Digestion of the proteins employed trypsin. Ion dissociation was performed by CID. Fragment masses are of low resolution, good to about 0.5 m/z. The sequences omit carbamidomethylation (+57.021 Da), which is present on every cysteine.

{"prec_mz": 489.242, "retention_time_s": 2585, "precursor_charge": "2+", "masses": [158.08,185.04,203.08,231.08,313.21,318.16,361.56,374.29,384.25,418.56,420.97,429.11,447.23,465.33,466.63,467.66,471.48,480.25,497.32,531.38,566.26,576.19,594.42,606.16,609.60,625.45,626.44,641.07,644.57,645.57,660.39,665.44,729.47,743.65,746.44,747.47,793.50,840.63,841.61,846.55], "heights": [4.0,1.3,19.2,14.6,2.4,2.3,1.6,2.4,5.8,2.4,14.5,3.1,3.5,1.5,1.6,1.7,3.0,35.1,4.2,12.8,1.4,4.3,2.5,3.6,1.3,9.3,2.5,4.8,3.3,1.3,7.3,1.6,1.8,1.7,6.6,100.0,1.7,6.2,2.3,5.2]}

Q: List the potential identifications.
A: MVSEFAQR[Label:13C(6)15N(4)] (0.99)

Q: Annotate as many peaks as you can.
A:
m/z 203.08: a2
m/z 231.08: b2
m/z 313.21: y2
m/z 318.16: b3
m/z 374.29: y6++
m/z 384.25: y3
m/z 447.23: b4
m/z 480.25: precursor-H2O++
m/z 531.38: y4
m/z 594.42: b5
m/z 660.39: y5
m/z 747.47: y6
m/z 846.55: y7

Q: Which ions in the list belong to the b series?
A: b2, b3, b4 and b5.

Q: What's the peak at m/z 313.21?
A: Identity of m/z 313.21: y2 - the last 2 residues (QR), charge 1+.

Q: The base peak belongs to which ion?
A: The ion at m/z 747.47 is y6, corresponding to the last 6 residues (SEFAQR), charge 1+.

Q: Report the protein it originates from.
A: Trigger factor (tig, A6QHK9), residues 316 to 323.